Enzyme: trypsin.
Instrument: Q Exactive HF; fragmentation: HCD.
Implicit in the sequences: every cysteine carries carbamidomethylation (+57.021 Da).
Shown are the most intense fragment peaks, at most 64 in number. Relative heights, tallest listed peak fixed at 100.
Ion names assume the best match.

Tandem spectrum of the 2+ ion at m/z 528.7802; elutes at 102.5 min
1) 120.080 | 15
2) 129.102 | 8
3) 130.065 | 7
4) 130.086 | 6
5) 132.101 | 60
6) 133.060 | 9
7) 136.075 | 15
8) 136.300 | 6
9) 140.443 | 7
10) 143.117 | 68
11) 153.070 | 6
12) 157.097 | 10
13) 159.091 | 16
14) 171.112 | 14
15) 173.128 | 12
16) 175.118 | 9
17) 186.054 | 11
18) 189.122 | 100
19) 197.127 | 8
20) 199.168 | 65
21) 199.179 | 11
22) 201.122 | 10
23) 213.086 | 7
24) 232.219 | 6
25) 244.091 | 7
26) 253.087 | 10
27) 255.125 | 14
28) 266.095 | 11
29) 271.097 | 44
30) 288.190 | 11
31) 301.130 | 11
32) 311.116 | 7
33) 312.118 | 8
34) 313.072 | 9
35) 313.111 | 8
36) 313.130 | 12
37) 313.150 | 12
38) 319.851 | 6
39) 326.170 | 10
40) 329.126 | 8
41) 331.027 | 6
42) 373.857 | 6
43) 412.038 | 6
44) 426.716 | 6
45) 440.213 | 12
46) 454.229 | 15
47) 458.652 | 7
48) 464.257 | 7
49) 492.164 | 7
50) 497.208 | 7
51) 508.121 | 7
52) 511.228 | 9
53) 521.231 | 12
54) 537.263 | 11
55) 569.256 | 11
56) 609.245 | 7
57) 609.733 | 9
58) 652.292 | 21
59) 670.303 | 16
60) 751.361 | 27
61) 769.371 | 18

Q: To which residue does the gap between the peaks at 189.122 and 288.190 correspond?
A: The spacing comes out at 99.068. That corresponds to valine (V), residue mass 99.068.

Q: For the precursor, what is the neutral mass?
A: With 1.00728 as the proton mass, (m/z − 1.00728) × 2 = 1055.546 Da.

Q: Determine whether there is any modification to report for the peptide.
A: None.

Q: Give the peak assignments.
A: 132.10 y1 | 189.12 y2 | 288.19 y3 | 213.09 b2 | 326.17 b3 | 440.21 b4 | 569.26 b5 | 670.30 b6 | 769.37 b7 | 171.11 y2-H2O | 652.29 b6-H2O | 751.36 b7-H2O | 454.23 int. PLNE

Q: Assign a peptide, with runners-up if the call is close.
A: DPLNETVVGL (confident)

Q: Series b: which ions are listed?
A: b2, b3, b4, b5, b6 and b7.

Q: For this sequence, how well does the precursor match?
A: Calculated m/z 528.7822 implies an error of -3.8 ppm.

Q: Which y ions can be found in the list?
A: y1, y2 and y3.

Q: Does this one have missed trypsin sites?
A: Zero.